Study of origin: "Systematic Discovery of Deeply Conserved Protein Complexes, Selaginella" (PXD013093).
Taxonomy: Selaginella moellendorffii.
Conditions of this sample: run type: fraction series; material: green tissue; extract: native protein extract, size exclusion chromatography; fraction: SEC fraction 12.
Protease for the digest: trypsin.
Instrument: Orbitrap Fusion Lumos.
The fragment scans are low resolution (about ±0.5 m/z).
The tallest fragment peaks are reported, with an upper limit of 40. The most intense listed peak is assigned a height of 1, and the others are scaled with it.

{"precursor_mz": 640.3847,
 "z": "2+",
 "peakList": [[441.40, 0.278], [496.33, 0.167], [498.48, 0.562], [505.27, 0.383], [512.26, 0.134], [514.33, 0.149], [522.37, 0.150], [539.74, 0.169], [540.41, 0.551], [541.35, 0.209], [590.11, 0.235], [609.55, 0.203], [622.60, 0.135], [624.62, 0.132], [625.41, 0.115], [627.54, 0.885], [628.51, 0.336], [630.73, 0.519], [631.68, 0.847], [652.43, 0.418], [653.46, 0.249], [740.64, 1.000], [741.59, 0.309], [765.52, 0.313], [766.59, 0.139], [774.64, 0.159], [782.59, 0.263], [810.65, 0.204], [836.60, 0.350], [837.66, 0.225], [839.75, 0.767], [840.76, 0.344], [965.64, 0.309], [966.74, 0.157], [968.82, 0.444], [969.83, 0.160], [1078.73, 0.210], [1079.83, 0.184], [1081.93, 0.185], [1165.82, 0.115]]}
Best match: TPLEVLEPILR
Confidence in the match: 99%
Modified residues: none
Mass error: +0.1 ppm
Backbone bonds with an ion: 7 of 10
Measured neutral mass: 1278.755 Da
Order taken from the database: P8-R11
Peak identities: b_4+ (441.40); y_4+ (498.48); b_5-H2O+ (522.37); b_5+ (540.41); b_5+ 13C (541.35); y_10++ (590.11); y_5-H2O+ (609.55); y_5+ (627.54); y_5+ 13C (628.51); precursor-H2O++ (631.68); y_6+ (740.64); y_6+ 13C (741.59); b_7+ (782.59); y_7+ (839.75); y_7+ 13C (840.76); y_8+ (968.82); y_8+ 13C (969.83); y_9+ (1081.93)